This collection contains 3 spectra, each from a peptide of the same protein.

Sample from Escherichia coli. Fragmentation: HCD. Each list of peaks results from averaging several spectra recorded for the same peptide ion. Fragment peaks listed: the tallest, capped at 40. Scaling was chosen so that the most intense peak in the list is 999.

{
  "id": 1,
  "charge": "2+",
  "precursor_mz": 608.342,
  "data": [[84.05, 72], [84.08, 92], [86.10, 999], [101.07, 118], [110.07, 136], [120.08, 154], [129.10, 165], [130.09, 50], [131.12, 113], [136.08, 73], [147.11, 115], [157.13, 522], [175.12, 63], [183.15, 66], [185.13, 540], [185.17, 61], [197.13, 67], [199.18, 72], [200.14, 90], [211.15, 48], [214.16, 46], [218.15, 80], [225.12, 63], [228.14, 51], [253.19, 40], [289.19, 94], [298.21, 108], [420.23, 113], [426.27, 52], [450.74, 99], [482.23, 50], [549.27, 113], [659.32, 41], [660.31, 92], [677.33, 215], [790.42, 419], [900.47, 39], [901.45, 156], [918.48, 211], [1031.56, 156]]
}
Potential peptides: {"ALLQIQEMAAK": 0.99}
Assignments: 86.10 [imm. L/I]; 185.13 [b2]; 157.13 [a2]; 790.42 [y7]; 677.33 [y6]; 918.48 [y8]; 129.10 [y1-H2O]; 901.45 [y8-NH3]; 1031.56 [y9]; 101.07 [imm. Q]; 147.11 [y1]; 549.27 [y5]; 420.23 [y4]; 298.21 [b3]; 450.74 [y8-H2O^2]; 289.19 [y3]; 84.08 [imm. K-NH3]; 660.31 [y6-NH3]; 200.14 [y2-H2O]; 218.15 [y2]; 84.05 [imm. E-H2O]; 426.27 [b4]; 130.09 [y1-NH3]; 659.32 [y6-H2O]; 900.47 [y8-H2O]

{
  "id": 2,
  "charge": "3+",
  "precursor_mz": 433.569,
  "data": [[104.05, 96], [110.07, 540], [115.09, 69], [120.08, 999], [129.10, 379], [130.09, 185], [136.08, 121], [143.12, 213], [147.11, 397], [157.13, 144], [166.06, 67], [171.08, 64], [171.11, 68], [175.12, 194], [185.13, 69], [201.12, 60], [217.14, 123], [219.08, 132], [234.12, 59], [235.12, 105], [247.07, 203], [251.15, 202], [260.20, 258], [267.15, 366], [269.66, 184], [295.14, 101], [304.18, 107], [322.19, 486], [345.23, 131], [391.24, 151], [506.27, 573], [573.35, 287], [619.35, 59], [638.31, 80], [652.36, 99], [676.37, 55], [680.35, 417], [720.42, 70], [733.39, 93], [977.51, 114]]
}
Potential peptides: {"ALHPFGGIN[Deamidated]MIK": 0.99}
Assignments: 120.08 [imm. F]; 506.27 [y4]; 110.07 [imm. H]; 322.19 [b3]; 680.35 [b7]; 147.11 [y1]; 129.10 [y1-H2O]; 260.20 [y2]; 143.12 [int. GI-CO]; 247.07 [int. N[Deamidated]M]; 251.15 [int. LH]; 130.09 [y1-NH3]; 391.24 [y3]; 157.13 [a2]; 219.08 [int. N[Deamidated]M-CO]; 977.51 [y9]; 304.18 [b3-H2O]; 235.12 [int. HP]; 652.36 [a7]; 104.05 [imm. M]; 733.39 [y7]; 185.13 [b2]; 171.11 [int. GI]; 619.35 [y5]; 676.37 [y6]

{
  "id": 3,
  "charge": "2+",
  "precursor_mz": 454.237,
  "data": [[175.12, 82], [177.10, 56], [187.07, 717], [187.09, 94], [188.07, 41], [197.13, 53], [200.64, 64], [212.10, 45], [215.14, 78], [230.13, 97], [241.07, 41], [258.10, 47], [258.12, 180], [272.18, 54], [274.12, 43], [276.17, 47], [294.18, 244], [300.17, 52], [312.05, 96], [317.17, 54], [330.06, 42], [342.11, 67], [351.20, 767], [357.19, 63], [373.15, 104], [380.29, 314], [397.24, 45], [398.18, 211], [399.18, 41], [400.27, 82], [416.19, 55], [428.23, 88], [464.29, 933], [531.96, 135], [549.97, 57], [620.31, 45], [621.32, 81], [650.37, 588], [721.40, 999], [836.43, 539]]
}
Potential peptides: {"ADAWLGFK": 0.99}
Assignments: 721.40 [y6]; 464.29 [y4]; 351.20 [y3]; 187.07 [b2]; 650.37 [y5]; 836.43 [y7]; 294.18 [y2]; 258.12 [int. AW]; 373.15 [int. DAW]; 230.13 [int. AW-CO]; 428.23 [int. AWLG]; 357.19 [int. WLG]; 317.17 [y5-NH3^2]; 272.18 [int. WL-CO]; 300.17 [int. WL]; 276.17 [y2-H2O]; 188.07 [b2 iso1]

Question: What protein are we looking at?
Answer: PFL-like enzyme TdcE (tdcE, P42632).

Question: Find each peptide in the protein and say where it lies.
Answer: ADAWLGFK (13-20), ALHPFGGINMIK (113-124), ALLQIQEMAAK (234-244).

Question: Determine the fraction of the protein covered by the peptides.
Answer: They account for 31 of the protein's 764 residues (4%).